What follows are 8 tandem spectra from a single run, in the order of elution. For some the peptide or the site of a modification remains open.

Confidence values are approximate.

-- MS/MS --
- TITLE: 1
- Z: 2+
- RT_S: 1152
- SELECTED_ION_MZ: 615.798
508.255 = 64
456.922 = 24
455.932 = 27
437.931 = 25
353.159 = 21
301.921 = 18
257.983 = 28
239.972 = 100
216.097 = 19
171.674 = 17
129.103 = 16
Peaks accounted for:
508.255	y9(2+)
216.097	b2 +SQ
353.159	b3 +H
129.103	y1-H2O
Best candidate: SQHANKDTAMK
Certainty: 0.60
Alternative assignments: something else 0.40
Observed mass: 1229.581 Da

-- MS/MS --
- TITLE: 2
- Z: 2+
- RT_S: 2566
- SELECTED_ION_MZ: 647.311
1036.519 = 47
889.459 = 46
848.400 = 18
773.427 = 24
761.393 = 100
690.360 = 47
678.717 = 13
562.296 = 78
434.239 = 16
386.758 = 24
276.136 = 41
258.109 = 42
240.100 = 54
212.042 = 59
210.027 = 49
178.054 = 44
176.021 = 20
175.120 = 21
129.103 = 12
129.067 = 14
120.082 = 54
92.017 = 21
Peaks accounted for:
175.120	y1 +R
434.239	y4 +AST
562.296	y6 +GA
690.360	y7 +Q
761.393	y8 +A
889.459	y9 +Q
1036.519	y10 +F
258.109	b2 +EQ
240.100	b2-H2O
129.067	GA internal
276.136	QF internal
120.082	immonium F
Best candidate: EQFQAQGAASTR
Certainty: 0.99
Observed mass: 1292.607 Da
Residues whose order the peaks leave open: E1-Q2, G7-A8, A9-T11

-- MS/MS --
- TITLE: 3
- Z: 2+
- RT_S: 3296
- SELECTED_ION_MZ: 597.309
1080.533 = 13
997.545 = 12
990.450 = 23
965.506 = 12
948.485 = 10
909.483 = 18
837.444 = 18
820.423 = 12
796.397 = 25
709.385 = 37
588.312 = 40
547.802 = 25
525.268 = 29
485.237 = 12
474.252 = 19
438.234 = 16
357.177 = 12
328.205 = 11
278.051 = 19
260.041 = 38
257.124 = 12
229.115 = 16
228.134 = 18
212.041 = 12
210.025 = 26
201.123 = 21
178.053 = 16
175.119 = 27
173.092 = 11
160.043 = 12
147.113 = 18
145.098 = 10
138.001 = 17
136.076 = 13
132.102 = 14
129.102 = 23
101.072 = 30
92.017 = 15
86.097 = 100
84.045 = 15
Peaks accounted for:
147.113	y1 +K
438.234	y3 +YQ
525.268	y4 +S
709.385	y6 +IA
837.444	y7 +Q
965.506	y8 +Q
1080.533	y9 +D
229.115	b2 +LD
357.177	b3 +Q
485.237	b4 +Q
129.102	y1-H2O
820.423	y7-NH3
948.485	y8-NH3
474.252	y8-H2O(2+)
201.123	a2
588.312	parent-H2O(2+)
257.124	QQ internal
84.045	immonium Q-NH3
86.097	immonium L/I
101.072	immonium Q
136.076	immonium Y
Best candidate: LDQQIASYQK
Certainty: 0.99
Observed mass: 1192.603 Da
Residues whose order the peaks leave open: I5-A6, Y8-Q9

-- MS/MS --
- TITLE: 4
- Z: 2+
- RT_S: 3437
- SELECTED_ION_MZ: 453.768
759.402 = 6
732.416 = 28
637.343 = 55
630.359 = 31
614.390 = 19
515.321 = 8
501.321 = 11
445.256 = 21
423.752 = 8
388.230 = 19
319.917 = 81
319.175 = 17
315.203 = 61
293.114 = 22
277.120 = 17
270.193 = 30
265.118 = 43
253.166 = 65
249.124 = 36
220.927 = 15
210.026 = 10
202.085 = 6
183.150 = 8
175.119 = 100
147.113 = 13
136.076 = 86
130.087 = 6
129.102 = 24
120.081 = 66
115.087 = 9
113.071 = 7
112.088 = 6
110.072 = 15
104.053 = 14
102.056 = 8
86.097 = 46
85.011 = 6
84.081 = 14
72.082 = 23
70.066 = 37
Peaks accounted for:
175.119	y1 +R
637.343	y5
319.175	y5(2+)
270.193	b2 +LR
732.416	b6
253.166	b2-NH3
445.256	parent-NH3(2+)
70.066	immonium P
86.097	immonium L/I
110.072	immonium H
112.088	immonium R-NH3
Best candidate: LRPLHDR
Certainty: 0.60
Alternative assignments: something else 0.40
Observed mass: 905.521 Da

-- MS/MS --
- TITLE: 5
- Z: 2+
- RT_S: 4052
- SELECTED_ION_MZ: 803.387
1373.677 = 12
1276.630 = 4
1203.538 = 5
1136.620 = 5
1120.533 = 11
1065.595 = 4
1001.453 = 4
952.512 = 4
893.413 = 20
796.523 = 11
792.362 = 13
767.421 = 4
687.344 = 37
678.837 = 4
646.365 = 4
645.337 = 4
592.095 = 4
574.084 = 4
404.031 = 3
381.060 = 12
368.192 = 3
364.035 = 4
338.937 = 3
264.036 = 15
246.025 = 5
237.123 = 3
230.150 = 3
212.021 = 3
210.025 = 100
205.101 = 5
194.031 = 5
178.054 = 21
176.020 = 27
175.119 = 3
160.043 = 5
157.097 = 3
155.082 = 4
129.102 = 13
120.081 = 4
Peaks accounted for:
175.119	y1 +R
792.362	y8
893.413	y9 +T
1120.533	y11 +NL
1276.630	y13 +GV
1373.677	y14 +P
687.344	y14(2+)
678.837	y14-NH3(2+)
205.101	a2
368.192	PGVN internal
Best candidate: TMPGVNLTGNSSSGQR
Certainty: 0.90
Observed mass: 1604.759 Da
Residues whose order the peaks leave open: T1-M2, G4-V5, N6-L7, G9-Q15

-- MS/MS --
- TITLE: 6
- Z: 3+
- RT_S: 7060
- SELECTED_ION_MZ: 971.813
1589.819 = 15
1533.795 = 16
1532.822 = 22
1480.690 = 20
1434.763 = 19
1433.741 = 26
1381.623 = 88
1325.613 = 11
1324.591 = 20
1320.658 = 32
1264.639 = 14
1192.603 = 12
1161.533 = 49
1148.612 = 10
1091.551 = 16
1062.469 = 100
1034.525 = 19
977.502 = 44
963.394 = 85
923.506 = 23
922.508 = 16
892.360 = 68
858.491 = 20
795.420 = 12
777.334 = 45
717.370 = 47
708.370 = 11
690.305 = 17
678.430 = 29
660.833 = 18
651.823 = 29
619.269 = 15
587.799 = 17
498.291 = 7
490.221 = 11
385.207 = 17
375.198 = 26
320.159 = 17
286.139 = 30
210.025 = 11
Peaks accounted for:
375.198	y3 +AER
490.221	y4 +D
619.269	y5 +E
690.305	y6 +A
777.334	y7 +S
892.360	y8 +D
963.394	y9 +A
1062.469	y10 +V
1161.533	y11 +V
1324.591	y12 +Y
1381.623	y13 +G
1480.690	y14 +V
286.139	b3 +DAV
385.207	b4 +V
498.291	b5 +L
977.502	b10
1034.525	b11 +G
1091.551	b12 +G
1192.603	b13 +T
1320.658	b14 +Q
660.833	b14(2+)
1433.741	b15 +L
717.370	b15(2+)
1532.822	b16 +V
1589.819	b17 +G
795.420	b17(2+)
587.799	b13-H2O(2+)
651.823	b14-H2O(2+)
708.370	b15-H2O(2+)
320.159	VGY internal
Best candidate: DAVVLAHDGVGGTQLVGYVVADSAEDAER
Certainty: 0.99
Observed mass: 2912.417 Da
Residues whose order the peaks leave open: D1-V3, A6-V10, A27-R29

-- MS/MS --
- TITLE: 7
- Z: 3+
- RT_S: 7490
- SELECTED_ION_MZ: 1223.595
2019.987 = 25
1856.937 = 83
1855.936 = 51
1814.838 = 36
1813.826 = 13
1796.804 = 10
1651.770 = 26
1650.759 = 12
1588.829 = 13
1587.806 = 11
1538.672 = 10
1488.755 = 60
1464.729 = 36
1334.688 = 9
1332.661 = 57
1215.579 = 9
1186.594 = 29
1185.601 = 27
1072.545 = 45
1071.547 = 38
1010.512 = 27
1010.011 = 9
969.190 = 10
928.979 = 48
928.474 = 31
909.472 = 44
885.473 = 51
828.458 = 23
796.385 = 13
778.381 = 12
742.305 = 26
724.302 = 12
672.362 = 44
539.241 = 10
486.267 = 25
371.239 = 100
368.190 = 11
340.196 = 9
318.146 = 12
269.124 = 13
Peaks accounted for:
371.239	y3 +PVR
486.267	y4 +D
672.362	y6 +SV
828.458	y8 +GV
885.473	y9 +G
1071.547	y10 +W
1185.601	y11 +N
1332.661	y12 +F
1488.755	y14 +GV
1587.806	y15 +V
1855.936	y18 +PGN
928.474	y18(2+)
1010.011	y19(2+) +Y
742.305	b6
1650.759	b15
1813.826	b16 +Y
1186.594	y23-NH3(2+)
724.302	b6-H2O
1796.804	b16-NH3
269.124	PGN internal
318.146	YPG internal
368.190	PGNV internal
539.241	PPSEQ internal
928.979	y18(2+) iso1
1072.545	y10 iso1
1856.937	y18 iso1
Best candidate: YEGQYTPPSEQGSLIYPGNVGVFNWGGVSVDPVR
Certainty: 0.90
Observed mass: 3667.763 Da
Residues whose order the peaks leave open: Y1-T6, P7-I15, P17-N19, G21-V22, G27-V28, S29-V30, P32-R34

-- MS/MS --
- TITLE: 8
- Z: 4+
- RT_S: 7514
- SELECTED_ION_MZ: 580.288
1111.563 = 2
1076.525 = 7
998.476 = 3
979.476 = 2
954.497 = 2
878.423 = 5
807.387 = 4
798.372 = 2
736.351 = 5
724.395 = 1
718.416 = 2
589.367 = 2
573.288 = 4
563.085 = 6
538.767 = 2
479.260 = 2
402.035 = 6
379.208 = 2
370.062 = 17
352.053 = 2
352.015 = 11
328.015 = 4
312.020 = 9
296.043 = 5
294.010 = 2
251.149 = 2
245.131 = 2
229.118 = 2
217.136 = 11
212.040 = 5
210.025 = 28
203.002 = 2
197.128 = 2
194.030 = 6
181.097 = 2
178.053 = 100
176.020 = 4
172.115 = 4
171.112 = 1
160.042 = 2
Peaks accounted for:
379.208	y3 +FGR
573.288	y5 +GH
736.351	y6 +Y
807.387	y7 +A
878.423	y8 +A
979.476	y9 +T
1076.525	y10 +P
538.767	y10(2+)
798.372	y14(2+)
245.131	b2 +ML
217.136	a2
Best candidate: MLDLLHPMYQPTAAYGHFGR
Certainty: 0.90
Observed mass: 2317.123 Da
Residues whose order the peaks leave open: M1-L2, D3-H6, P7-Q10, G16-H17, F18-R20

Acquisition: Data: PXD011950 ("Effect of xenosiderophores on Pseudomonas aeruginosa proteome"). Species sampled: Pseudomonas aeruginosa PAO1. Experimental condition: strain: PAO1; material: cell lysate; medium: iron-starvation medium. Protease used: trypsin. Data were collected on Q Exactive.